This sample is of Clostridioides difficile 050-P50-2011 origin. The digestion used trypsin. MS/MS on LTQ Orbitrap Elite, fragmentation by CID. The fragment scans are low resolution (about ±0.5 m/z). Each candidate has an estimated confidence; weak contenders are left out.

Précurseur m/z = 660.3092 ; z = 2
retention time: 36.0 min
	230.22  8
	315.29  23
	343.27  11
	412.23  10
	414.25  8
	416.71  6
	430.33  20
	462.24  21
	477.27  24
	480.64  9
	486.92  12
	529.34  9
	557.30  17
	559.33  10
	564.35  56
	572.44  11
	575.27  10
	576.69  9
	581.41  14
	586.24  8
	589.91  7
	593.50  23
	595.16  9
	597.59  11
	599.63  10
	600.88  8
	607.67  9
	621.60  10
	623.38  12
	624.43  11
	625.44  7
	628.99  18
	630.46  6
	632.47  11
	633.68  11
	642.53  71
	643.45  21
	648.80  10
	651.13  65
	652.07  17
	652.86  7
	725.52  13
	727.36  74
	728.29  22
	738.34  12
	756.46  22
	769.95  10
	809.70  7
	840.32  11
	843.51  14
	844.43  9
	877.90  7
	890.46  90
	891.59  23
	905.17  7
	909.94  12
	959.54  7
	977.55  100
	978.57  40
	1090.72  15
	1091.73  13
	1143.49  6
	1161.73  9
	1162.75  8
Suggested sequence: SAALSYYSDTNK (99%)
Modified residues: none
Formula: C57H86N14O22
Calculated mass: 1318.6041 Da
Matched intensity: 60%
Bond coverage: 7 of 11
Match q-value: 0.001
Measured neutral mass: 1318.604 Da
Order taken from the database: S1-A2, D9-K12
Annotation: 477.27: y4+, 564.35: y5+, 727.36: y6+, 890.46: y7+, 977.55: y8+, 1090.72: y9+, 1161.73: y10+, 581.41: y10++, 230.22: b3+, 343.27: b4+, 430.33: b5+, 593.50: b6+, 756.46: b7+, 843.51: b8+, 959.54: y8-H2O+, 1143.49: y10-H2O+, 412.23: b5-H2O+, 315.29: a4+, 651.13: parent-H2O++, 728.29: y6+ iso1, 844.43: b8+ iso1, 891.59: y7+ iso1, 978.57: y8+ iso1, 1091.73: y9+ iso1, 1162.75: y10+ iso1